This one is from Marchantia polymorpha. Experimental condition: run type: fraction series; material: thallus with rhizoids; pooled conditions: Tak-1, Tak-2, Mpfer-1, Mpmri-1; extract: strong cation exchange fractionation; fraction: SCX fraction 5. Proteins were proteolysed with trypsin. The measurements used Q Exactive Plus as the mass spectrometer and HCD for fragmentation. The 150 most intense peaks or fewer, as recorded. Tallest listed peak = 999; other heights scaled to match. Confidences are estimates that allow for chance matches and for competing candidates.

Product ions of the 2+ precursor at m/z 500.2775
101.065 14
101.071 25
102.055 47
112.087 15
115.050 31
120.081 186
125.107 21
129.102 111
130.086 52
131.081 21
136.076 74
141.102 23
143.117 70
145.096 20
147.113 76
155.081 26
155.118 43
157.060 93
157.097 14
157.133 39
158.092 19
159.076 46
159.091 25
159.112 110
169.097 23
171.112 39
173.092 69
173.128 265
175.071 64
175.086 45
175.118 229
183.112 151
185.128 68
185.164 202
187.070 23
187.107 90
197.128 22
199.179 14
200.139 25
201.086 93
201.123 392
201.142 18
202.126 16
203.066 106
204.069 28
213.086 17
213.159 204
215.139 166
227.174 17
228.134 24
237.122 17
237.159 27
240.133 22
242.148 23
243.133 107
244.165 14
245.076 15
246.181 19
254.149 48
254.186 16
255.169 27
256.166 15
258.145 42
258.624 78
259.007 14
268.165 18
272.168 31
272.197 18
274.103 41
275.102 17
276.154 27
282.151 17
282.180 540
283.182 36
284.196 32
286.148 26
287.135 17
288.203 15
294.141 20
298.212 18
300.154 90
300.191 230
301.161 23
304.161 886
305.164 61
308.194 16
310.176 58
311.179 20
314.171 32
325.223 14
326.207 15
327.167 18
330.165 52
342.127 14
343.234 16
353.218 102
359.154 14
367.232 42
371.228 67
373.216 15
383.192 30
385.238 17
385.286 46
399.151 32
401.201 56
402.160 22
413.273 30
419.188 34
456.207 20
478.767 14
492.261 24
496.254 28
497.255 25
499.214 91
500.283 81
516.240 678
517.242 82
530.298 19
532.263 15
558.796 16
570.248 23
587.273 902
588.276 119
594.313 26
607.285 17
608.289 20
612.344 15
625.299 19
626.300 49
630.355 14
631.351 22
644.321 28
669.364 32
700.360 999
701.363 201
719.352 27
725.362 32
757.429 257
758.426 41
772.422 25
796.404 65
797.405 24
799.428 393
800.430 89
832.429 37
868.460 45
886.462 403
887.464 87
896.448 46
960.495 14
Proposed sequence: LSVLAPDER
Est. probability: 0.99
Mods: none
Error: +0.8 ppm
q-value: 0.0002
Identified fragments: y_1 at 175.118, y_2 at 304.161, y_3 at 419.188, y_4 at 516.240, y_4++ at 258.624, y_5 at 587.273, y_5++ at 294.141, y_6 at 700.360, y_7 at 799.428, y_8 at 886.462, b_2 at 201.123, b_3 at 300.191, b_4 at 413.273, y_1-NH3 at 158.092, y_2-H2O at 286.148, y_2-NH3 at 287.135, y_3-NH3 at 402.160, y_5-NH3 at 570.248, b_2-H2O at 183.112, b_3-H2O at 282.180, a_2 at 173.128, a_3 at 272.197, internal-AP-CO at 141.102, internal-LA-CO at 157.133, internal-SV-CO at 159.112, internal-AP at 169.097, internal-LA at 185.128, internal-VL-CO at 185.164, internal-SV at 187.107, internal-PD at 213.086, internal-VL at 213.159, internal-DE at 245.076, internal-VLA at 284.196, internal-PDE at 342.127, internal-SVLA at 371.228, imm E at 102.055, imm R-NH3 at 112.087, b_2 isotope at 202.126, b_3-H2O isotope at 283.182, y_2 isotope at 305.164, y_4 isotope at 517.242, y_5 isotope at 588.276, y_6 isotope at 701.363, y_7 isotope at 800.430, y_8 isotope at 887.464